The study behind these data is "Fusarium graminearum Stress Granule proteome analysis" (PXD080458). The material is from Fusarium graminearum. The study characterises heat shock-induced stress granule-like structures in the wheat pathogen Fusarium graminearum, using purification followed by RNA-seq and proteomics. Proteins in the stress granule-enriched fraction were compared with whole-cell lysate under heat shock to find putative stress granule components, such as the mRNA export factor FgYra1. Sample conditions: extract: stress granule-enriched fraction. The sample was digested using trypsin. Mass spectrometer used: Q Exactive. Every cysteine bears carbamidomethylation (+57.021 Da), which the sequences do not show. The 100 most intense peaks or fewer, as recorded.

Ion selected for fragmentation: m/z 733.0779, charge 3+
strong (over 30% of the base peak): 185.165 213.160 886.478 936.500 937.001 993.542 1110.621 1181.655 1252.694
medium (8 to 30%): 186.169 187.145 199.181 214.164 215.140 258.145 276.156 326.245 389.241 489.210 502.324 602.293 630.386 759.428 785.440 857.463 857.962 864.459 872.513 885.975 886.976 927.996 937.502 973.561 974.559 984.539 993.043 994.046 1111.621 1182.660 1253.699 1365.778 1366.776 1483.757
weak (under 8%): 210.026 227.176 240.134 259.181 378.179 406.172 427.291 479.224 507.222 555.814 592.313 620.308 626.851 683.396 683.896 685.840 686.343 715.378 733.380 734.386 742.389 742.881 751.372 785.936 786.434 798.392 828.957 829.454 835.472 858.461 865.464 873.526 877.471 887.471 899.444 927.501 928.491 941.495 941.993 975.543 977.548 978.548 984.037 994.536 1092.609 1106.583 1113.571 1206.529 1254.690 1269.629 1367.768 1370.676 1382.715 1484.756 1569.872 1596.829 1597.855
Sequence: VLLTGGSGFIAAHTLEQLLEK (prob. 99%)
Mods: none; Elemental formula: C100H165N25O30; Theoretical neutral mass: 2196.2154 Da; Mass error: -1.6 ppm; Matched intensity: 80%; Bond coverage: 17 of 20; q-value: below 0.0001; Order not shown by the fragments: V1-L2, G8-F9, E20-K21
Fragment annotation: a2 at 185.165, a2 13C at 186.169, internal-LT-CO at 187.145, internal-LL-CO at 199.181, b2 at 213.160, b2 13C at 214.164, internal-LT at 215.140, internal-LL at 227.176, y2-H2O at 258.145, y2 at 276.156, b3 at 326.245, y3 at 389.241, b4 at 427.291, y4 at 502.324, y9++ at 555.814, y11++ at 626.851, y5 at 630.386, y12++ at 683.396, y12++ 13C at 683.896, y6 at 759.428, y14++ at 785.440, y14++ 13C at 785.936, y14++ 13C2 at 786.434, y15++ at 828.957, y15++ 13C at 829.454, y16++ at 857.463, y16++ 13C at 857.962, y16++ 13C2 at 858.461, y7 at 872.513, y17-NH3++ at 877.471, y17++ at 885.975, y17++ 13C at 886.478, y17++ 13C2 at 886.976, y17++ 13C3 at 887.471, y18-H2O++ at 927.501, y18-NH3++ at 927.996, y18-NH3++ 13C at 928.491, y18++ at 936.500, y18++ 13C at 937.001, y18++ 13C2 at 937.502, y8 at 973.561, y8 13C at 974.559, y19-H2O++ at 984.037, y19-H2O++ 13C at 984.539, y19++ at 993.043, y19++ 13C at 993.542, y19++ 13C2 at 994.046, y9-H2O at 1092.609, y9 at 1110.621, y9 13C at 1111.621, y10 at 1181.655, y10 13C at 1182.660, y11 at 1252.694, y11 13C at 1253.699, y12 at 1365.778, y12 13C at 1366.776, y12 13C2 at 1367.768, y14 at 1569.872